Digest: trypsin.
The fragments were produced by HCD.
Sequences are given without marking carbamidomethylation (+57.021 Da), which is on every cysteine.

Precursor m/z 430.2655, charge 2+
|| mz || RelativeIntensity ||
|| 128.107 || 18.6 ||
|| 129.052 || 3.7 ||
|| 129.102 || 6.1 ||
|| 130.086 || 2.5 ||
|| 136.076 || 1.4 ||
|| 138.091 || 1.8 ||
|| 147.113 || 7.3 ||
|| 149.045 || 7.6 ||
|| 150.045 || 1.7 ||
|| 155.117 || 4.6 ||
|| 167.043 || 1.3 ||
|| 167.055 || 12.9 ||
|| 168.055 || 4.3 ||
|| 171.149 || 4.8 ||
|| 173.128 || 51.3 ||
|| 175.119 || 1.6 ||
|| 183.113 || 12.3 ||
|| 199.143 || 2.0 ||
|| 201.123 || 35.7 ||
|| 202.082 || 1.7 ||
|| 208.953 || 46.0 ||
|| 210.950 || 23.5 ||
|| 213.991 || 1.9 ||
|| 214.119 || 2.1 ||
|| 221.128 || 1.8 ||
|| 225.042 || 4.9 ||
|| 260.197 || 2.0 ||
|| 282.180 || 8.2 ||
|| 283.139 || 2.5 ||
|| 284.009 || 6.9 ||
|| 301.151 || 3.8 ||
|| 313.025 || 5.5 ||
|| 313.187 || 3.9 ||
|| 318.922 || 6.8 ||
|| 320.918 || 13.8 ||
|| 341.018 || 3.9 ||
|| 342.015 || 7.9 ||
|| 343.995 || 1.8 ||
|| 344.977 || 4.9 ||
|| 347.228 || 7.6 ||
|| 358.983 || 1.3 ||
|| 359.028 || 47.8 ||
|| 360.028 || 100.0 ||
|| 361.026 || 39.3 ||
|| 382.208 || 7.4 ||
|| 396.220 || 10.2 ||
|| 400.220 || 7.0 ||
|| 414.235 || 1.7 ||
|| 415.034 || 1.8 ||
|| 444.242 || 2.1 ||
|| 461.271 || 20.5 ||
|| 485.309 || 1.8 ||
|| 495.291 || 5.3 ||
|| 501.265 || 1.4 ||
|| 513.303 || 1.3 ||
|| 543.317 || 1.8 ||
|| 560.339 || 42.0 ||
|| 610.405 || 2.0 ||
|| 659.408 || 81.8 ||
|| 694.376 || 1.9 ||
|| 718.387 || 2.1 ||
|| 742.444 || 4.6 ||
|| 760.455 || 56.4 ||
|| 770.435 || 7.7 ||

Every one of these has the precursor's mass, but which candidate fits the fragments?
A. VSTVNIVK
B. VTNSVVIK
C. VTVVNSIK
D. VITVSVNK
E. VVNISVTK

Result: C, VTVVNSIK. b and y ion matches: 3 for A, 6 for B, 9 for C, 2 for D and 6 for E.

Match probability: 0.99
Fragment matches:
  659.408 y6
  760.455 y7
  173.128 a2
  560.339 y5
  201.123 b2
  461.271 y4
  183.113 b2-H2O
  282.180 b3-H2O
  347.228 y3
  147.113 y1
  400.220 int VVNS
  129.102 y1-H2O
  495.291 b5-H2O
  171.149 int VV-CO
  742.444 y7-H2O
  313.187 int VVN
  301.151 int VNS
  130.086 y1-NH3
  283.139 int VNS-H2O
  444.242 y4-NH3
  214.119 int VN
  260.197 y2
  199.143 int VV
  543.317 y5-NH3
  485.309 a5
  202.082 int NS
  414.235 int TVVN
  513.303 b5